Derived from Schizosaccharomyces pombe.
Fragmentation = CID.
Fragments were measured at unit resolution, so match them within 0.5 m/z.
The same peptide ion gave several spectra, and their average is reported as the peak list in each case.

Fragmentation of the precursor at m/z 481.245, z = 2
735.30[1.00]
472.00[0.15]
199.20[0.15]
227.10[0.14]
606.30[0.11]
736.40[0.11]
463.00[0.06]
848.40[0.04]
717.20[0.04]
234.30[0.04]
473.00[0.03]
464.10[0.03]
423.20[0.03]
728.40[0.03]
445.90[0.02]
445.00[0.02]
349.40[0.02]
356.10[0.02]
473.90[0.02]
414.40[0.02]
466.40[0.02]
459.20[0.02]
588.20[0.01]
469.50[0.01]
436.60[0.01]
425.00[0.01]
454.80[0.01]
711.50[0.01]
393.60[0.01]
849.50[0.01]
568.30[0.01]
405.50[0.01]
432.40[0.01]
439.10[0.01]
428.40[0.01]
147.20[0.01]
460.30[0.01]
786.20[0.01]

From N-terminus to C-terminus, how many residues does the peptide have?
Number of residues: 8.

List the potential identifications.
- LLEENESK: near certain

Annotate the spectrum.
234.30: y2; 606.30: y5; 735.30: y6; 848.40: y7; 227.10: b2; 728.40: b6; 717.20: y6-H2O; 199.20: a2; 472.00: precursor-H2O^2+; 736.40: y6 iso1; 849.50: y7 iso1

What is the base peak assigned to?
The m/z 735.30 peak is y6, meaning the last 6 residues (EENESK), charge 1+.

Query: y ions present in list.
y2, y5, y6 and y7.